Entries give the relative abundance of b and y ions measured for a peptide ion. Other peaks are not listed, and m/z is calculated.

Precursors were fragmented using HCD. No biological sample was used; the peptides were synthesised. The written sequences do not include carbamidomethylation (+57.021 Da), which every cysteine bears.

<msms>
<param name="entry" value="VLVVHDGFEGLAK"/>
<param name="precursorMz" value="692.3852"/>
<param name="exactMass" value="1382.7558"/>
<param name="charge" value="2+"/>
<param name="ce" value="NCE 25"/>
<ions>
<pt MZ="147.113" I="200" assignment="y1"/>
<pt MZ="213.160" I="1000" assignment="b2"/>
<pt MZ="218.150" I="220" assignment="y2"/>
<pt MZ="312.228" I="870" assignment="b3"/>
<pt MZ="331.234" I="20" assignment="y3"/>
<pt MZ="388.255" I="130" assignment="y4"/>
<pt MZ="411.297" I="160" assignment="b4"/>
<pt MZ="487.241" I="590" assignment="y9++"/>
<pt MZ="517.298" I="40" assignment="y5"/>
<pt MZ="527.272" I="40" assignment="b10++"/>
<pt MZ="536.775" I="670" assignment="y10++"/>
<pt MZ="548.355" I="190" assignment="b5"/>
<pt MZ="583.814" I="20" assignment="b11++"/>
<pt MZ="586.309" I="960" assignment="y11++"/>
<pt MZ="619.332" I="10" assignment="b12++"/>
<pt MZ="642.851" I="270" assignment="y12++"/>
<pt MZ="663.382" I="140" assignment="b6"/>
<pt MZ="664.366" I="300" assignment="y6"/>
<pt MZ="720.404" I="20" assignment="b7"/>
<pt MZ="721.388" I="250" assignment="y7"/>
<pt MZ="836.415" I="440" assignment="y8"/>
<pt MZ="867.472" I="30" assignment="b8"/>
<pt MZ="973.474" I="720" assignment="y9"/>
<pt MZ="996.515" I="60" assignment="b9"/>
<pt MZ="1053.536" I="70" assignment="b10"/>
<pt MZ="1072.542" I="390" assignment="y10"/>
<pt MZ="1166.620" I="100" assignment="b11"/>
<pt MZ="1171.611" I="250" assignment="y11"/>
<pt MZ="1237.658" I="90" assignment="b12"/>
</ions>
</msms>

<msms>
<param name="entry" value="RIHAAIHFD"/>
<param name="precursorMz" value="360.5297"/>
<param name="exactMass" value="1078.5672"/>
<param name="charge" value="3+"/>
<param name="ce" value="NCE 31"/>
<ions>
<pt MZ="134.045" I="40" assignment="y1"/>
<pt MZ="204.129" I="490" assignment="b3++"/>
<pt MZ="239.648" I="260" assignment="b4++"/>
<pt MZ="270.192" I="430" assignment="b2"/>
<pt MZ="275.166" I="380" assignment="b5++"/>
<pt MZ="281.113" I="260" assignment="y2"/>
<pt MZ="331.708" I="70" assignment="b6++"/>
<pt MZ="400.238" I="90" assignment="b7++"/>
<pt MZ="407.251" I="470" assignment="b3"/>
<pt MZ="418.172" I="310" assignment="y3"/>
<pt MZ="478.288" I="60" assignment="b4"/>
<pt MZ="531.256" I="30" assignment="y4"/>
<pt MZ="549.326" I="590" assignment="b5"/>
<pt MZ="602.293" I="100" assignment="y5"/>
<pt MZ="662.410" I="1000" assignment="b6"/>
<pt MZ="673.330" I="50" assignment="y6"/>
</ions>
</msms>

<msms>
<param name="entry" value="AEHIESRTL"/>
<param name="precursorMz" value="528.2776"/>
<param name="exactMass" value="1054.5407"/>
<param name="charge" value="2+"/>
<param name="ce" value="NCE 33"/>
<ions>
<pt MZ="132.102" I="40" assignment="y1"/>
<pt MZ="201.087" I="150" assignment="b2"/>
<pt MZ="233.150" I="20" assignment="y2"/>
<pt MZ="338.146" I="450" assignment="b3"/>
<pt MZ="389.251" I="10" assignment="y3"/>
<pt MZ="412.206" I="30" assignment="b7++"/>
<pt MZ="428.238" I="1000" assignment="y7++"/>
<pt MZ="451.230" I="70" assignment="b4"/>
<pt MZ="462.730" I="30" assignment="b8++"/>
<pt MZ="476.283" I="230" assignment="y4"/>
<pt MZ="492.759" I="80" assignment="y8++"/>
<pt MZ="580.273" I="40" assignment="b5"/>
<pt MZ="605.325" I="710" assignment="y5"/>
<pt MZ="718.409" I="720" assignment="y6"/>
<pt MZ="855.468" I="160" assignment="y7"/>
</ions>
</msms>

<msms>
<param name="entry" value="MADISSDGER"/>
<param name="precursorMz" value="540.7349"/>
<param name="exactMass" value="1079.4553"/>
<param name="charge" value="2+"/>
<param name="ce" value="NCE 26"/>
<ions>
<pt MZ="175.119" I="30" assignment="y1"/>
<pt MZ="203.085" I="300" assignment="b2"/>
<pt MZ="318.112" I="560" assignment="b3"/>
<pt MZ="361.183" I="80" assignment="y3"/>
<pt MZ="382.183" I="10" assignment="y7++"/>
<pt MZ="431.196" I="90" assignment="b4"/>
<pt MZ="439.696" I="10" assignment="y8++"/>
<pt MZ="475.215" I="20" assignment="y9++"/>
<pt MZ="476.210" I="50" assignment="y4"/>
<pt MZ="518.228" I="40" assignment="b5"/>
<pt MZ="563.242" I="230" assignment="y5"/>
<pt MZ="650.274" I="1000" assignment="y6"/>
<pt MZ="763.358" I="260" assignment="y7"/>
<pt MZ="878.385" I="760" assignment="y8"/>
<pt MZ="949.422" I="310" assignment="y9"/>
</ions>
</msms>

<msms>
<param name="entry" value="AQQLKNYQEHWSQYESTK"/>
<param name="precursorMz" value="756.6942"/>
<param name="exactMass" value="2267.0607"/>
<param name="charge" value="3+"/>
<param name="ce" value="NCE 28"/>
<ions>
<pt MZ="147.113" I="353" assignment="y1"/>
<pt MZ="200.103" I="647" assignment="b2"/>
<pt MZ="248.160" I="118" assignment="y2"/>
<pt MZ="328.162" I="529" assignment="b3"/>
<pt MZ="335.193" I="353" assignment="y3"/>
<pt MZ="441.246" I="177" assignment="b4"/>
<pt MZ="464.235" I="59" assignment="y4"/>
<pt MZ="583.267" I="353" assignment="y9++"/>
<pt MZ="620.807" I="1000" assignment="b10++"/>
<pt MZ="627.298" I="235" assignment="y5"/>
<pt MZ="711.818" I="59" assignment="y11++"/>
<pt MZ="713.847" I="294" assignment="b11++"/>
<pt MZ="755.357" I="118" assignment="y6"/>
<pt MZ="821.392" I="118" assignment="b13++"/>
<pt MZ="842.389" I="882" assignment="y7"/>
<pt MZ="850.371" I="588" assignment="y13++"/>
<pt MZ="902.924" I="235" assignment="b14++"/>
<pt MZ="914.418" I="882" assignment="y14++"/>
<pt MZ="967.445" I="471" assignment="b15++"/>
<pt MZ="970.961" I="588" assignment="y15++"/>
<pt MZ="1010.961" I="235" assignment="b16++"/>
<pt MZ="1028.468" I="824" assignment="y8"/>
<pt MZ="1034.990" I="1000" assignment="y16++"/>
<pt MZ="1103.548" I="235" assignment="b9"/>
<pt MZ="1165.527" I="118" assignment="y9"/>
</ions>
</msms>

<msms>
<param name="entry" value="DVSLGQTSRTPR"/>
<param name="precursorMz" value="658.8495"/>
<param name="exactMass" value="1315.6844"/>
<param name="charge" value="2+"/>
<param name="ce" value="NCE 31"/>
<ions>
<pt MZ="175.119" I="70" assignment="y1"/>
<pt MZ="215.103" I="100" assignment="b2"/>
<pt MZ="272.172" I="70" assignment="y2"/>
<pt MZ="302.135" I="110" assignment="b3"/>
<pt MZ="359.204" I="10" assignment="y6++"/>
<pt MZ="373.219" I="50" assignment="y3"/>
<pt MZ="451.744" I="20" assignment="y8++"/>
<pt MZ="472.240" I="10" assignment="b5"/>
<pt MZ="508.286" I="30" assignment="y9++"/>
<pt MZ="551.802" I="100" assignment="y10++"/>
<pt MZ="601.336" I="1000" assignment="y11++"/>
<pt MZ="717.400" I="10" assignment="y6"/>
<pt MZ="902.480" I="30" assignment="y8"/>
<pt MZ="944.480" I="30" assignment="b9"/>
<pt MZ="1045.527" I="30" assignment="b10"/>
</ions>
</msms>

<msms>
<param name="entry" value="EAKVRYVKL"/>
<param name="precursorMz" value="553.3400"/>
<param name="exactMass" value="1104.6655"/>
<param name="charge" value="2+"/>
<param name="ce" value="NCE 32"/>
<ions>
<pt MZ="132.102" I="190" assignment="y1"/>
<pt MZ="260.197" I="707" assignment="y2"/>
<pt MZ="453.300" I="396" assignment="y7++"/>
<pt MZ="487.793" I="1000" assignment="b8++"/>
<pt MZ="488.819" I="328" assignment="y8++"/>
<pt MZ="678.430" I="155" assignment="y5"/>
<pt MZ="747.415" I="259" assignment="b6"/>
<pt MZ="777.498" I="345" assignment="y6"/>
<pt MZ="846.483" I="655" assignment="b7"/>
<pt MZ="905.593" I="328" assignment="y7"/>
<pt MZ="974.578" I="224" assignment="b8"/>
</ions>
</msms>

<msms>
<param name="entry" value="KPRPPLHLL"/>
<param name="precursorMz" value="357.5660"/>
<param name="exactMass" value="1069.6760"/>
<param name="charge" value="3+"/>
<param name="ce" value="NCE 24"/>
<ions>
<pt MZ="132.102" I="80" assignment="y1"/>
<pt MZ="245.186" I="90" assignment="y2"/>
<pt MZ="345.221" I="20" assignment="y6++"/>
<pt MZ="382.245" I="30" assignment="y3"/>
<pt MZ="413.756" I="340" assignment="b7++"/>
<pt MZ="423.271" I="10" assignment="y7++"/>
<pt MZ="470.298" I="100" assignment="b8++"/>
<pt MZ="471.798" I="1000" assignment="y8++"/>
<pt MZ="479.309" I="80" assignment="b4"/>
<pt MZ="689.446" I="80" assignment="b6"/>
</ions>
</msms>

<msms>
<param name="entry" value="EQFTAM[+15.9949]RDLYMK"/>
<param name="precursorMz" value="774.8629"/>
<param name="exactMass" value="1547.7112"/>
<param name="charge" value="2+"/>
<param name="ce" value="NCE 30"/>
<ions>
<pt MZ="147.113" I="857" assignment="y1"/>
<pt MZ="258.108" I="428" assignment="b2"/>
<pt MZ="278.153" I="1000" assignment="y2"/>
<pt MZ="441.217" I="143" assignment="y3"/>
<pt MZ="554.301" I="428" assignment="y4"/>
<pt MZ="646.312" I="143" assignment="y10++"/>
<pt MZ="710.342" I="143" assignment="y11++"/>
<pt MZ="972.464" I="143" assignment="y7"/>
<pt MZ="995.425" I="143" assignment="b8"/>
<pt MZ="1108.509" I="286" assignment="b9"/>
<pt MZ="1144.549" I="143" assignment="y9"/>
<pt MZ="1271.573" I="571" assignment="b10"/>
<pt MZ="1402.613" I="571" assignment="b11"/>
</ions>
</msms>

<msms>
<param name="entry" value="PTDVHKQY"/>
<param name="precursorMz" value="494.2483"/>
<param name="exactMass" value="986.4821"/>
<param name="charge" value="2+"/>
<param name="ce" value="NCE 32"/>
<ions>
<pt MZ="182.081" I="530" assignment="y1"/>
<pt MZ="199.108" I="270" assignment="b2"/>
<pt MZ="310.140" I="170" assignment="y2"/>
<pt MZ="314.135" I="610" assignment="b3"/>
<pt MZ="339.682" I="280" assignment="b6++"/>
<pt MZ="403.711" I="460" assignment="b7++"/>
<pt MZ="438.235" I="450" assignment="y3"/>
<pt MZ="445.722" I="360" assignment="y7++"/>
<pt MZ="550.262" I="380" assignment="b5"/>
<pt MZ="575.294" I="450" assignment="y4"/>
<pt MZ="674.362" I="320" assignment="y5"/>
<pt MZ="789.389" I="630" assignment="y6"/>
<pt MZ="890.437" I="1000" assignment="y7"/>
</ions>
</msms>

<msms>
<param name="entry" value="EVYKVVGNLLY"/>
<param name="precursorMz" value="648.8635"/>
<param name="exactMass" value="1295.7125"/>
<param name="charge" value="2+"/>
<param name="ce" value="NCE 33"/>
<ions>
<pt MZ="182.081" I="730" assignment="y1"/>
<pt MZ="229.118" I="220" assignment="b2"/>
<pt MZ="295.165" I="610" assignment="y2"/>
<pt MZ="392.182" I="70" assignment="b3"/>
<pt MZ="408.249" I="20" assignment="y3"/>
<pt MZ="445.243" I="50" assignment="b8++"/>
<pt MZ="453.276" I="30" assignment="y8++"/>
<pt MZ="501.785" I="90" assignment="b9++"/>
<pt MZ="520.277" I="100" assignment="b4"/>
<pt MZ="619.345" I="300" assignment="b5"/>
<pt MZ="678.382" I="30" assignment="y6"/>
<pt MZ="718.413" I="280" assignment="b6"/>
<pt MZ="775.435" I="180" assignment="b7"/>
<pt MZ="889.478" I="1000" assignment="b8"/>
<pt MZ="905.545" I="50" assignment="y8"/>
<pt MZ="1002.562" I="810" assignment="b9"/>
<pt MZ="1068.609" I="80" assignment="y9"/>
<pt MZ="1115.646" I="50" assignment="b10"/>
</ions>
</msms>

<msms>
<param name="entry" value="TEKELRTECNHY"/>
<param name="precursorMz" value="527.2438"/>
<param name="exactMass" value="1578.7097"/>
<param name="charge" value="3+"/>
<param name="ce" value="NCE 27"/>
<ions>
<pt MZ="182.081" I="77" assignment="y1"/>
<pt MZ="231.098" I="154" assignment="b2"/>
<pt MZ="488.235" I="77" assignment="b4"/>
<pt MZ="546.748" I="192" assignment="y8++"/>
<pt MZ="611.269" I="269" assignment="y9++"/>
<pt MZ="631.296" I="77" assignment="b10++"/>
<pt MZ="675.317" I="1000" assignment="y10++"/>
<pt MZ="699.825" I="115" assignment="b11++"/>
<pt MZ="739.838" I="115" assignment="y11++"/>
</ions>
</msms>